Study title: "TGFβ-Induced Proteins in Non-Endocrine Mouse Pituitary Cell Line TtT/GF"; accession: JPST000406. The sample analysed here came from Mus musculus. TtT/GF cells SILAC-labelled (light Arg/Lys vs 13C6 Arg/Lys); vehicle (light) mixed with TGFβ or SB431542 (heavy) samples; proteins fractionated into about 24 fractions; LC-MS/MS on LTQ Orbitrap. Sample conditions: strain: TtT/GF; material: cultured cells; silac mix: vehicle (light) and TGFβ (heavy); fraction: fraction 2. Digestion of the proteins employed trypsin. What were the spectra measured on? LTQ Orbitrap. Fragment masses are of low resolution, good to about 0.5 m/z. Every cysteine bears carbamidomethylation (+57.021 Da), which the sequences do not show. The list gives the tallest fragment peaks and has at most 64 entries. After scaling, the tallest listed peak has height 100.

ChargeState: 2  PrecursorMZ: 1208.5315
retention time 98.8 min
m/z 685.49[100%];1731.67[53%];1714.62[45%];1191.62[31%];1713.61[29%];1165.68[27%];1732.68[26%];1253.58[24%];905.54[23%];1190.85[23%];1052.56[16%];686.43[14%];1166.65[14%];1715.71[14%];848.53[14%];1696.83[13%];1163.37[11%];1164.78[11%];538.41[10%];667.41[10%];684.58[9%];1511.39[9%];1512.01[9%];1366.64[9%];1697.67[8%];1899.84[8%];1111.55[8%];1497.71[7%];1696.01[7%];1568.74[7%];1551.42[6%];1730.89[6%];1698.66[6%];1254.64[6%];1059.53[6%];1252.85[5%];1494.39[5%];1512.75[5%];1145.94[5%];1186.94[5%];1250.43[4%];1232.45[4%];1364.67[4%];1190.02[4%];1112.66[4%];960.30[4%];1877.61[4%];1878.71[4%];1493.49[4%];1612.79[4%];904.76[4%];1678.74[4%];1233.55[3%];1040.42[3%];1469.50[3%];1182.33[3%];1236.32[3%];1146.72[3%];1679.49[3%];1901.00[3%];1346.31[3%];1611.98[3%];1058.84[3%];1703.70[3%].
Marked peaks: y6-H2O at 667.41, y6 at 685.49, y6 M+1 at 686.43, y7 at 848.53, y8 at 905.54, y9 at 1052.56, b9 at 1163.37, b10-H2O at 1232.45, b10 at 1250.43, y11 at 1253.58, y11 M+1 at 1254.64, b11 at 1364.67, y12 at 1366.64, b12-H2O at 1493.49, y13 at 1497.71, b13 at 1568.74, y14 at 1612.79, y15-NH3 at 1696.83, y15-NH3 M+1 at 1697.67, a14 at 1703.70, y15 or b14-H2O at 1713.61, b14-NH3 at 1714.62, b14-NH3 M+1 at 1715.71, b14 at 1731.67, b14 M+1 at 1732.68, y16 at 1899.84, y16 M+1 at 1901.00
Possible sequences: {"NECLWTDMLSNFGYPGYQSK(+6)": "high"}
PTMs: a heavy SILAC label on K20 | Formula: C101[13C]6H152N26O34S2 | Precursor error: -5.1 ppm | Bonds covered: 10 of 19 | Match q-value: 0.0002 | Precursor neutral mass: 2415.048 Da